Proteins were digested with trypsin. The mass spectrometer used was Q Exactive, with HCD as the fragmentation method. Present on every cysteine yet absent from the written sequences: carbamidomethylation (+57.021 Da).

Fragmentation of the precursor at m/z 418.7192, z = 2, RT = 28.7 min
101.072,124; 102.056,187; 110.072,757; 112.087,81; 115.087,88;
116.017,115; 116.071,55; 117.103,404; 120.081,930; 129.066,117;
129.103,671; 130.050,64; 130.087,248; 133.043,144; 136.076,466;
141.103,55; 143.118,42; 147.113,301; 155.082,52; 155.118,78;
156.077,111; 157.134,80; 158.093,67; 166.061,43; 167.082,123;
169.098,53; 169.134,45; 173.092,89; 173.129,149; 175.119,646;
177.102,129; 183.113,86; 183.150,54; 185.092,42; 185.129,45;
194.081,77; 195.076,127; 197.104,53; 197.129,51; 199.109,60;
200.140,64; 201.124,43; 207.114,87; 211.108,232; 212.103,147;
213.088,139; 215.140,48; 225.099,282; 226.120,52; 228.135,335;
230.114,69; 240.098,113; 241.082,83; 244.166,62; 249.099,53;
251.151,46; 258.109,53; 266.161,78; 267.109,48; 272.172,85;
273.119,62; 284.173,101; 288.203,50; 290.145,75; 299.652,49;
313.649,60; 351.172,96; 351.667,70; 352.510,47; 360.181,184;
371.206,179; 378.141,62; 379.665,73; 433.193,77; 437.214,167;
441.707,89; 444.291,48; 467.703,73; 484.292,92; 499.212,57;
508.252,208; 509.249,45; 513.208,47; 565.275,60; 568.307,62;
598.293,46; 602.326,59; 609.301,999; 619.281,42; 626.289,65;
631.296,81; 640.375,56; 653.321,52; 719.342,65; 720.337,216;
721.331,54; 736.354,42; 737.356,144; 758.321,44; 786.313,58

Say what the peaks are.
mz,ion
175.119,y1
290.145,y2
437.214,y3
508.252,y4
609.301,y5
737.356,y6
228.135,b2
158.093,y1-NH3
273.119,y2-NH3
719.342,y6-H2O
720.337,y6-NH3
360.181,y6-H2O++
211.108,b2-NH3
200.140,a2
101.072,imm. Q
112.087,imm. R-NH3
120.081,imm. F

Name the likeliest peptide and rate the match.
{"VQTAFDR": "very strong"}

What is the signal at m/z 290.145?
m/z 290.145 corresponds to y2, i.e. the last 2 residues (DR), charge 1+.

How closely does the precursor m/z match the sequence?
Error in ppm: +6.0 (calculated m/z 418.7167).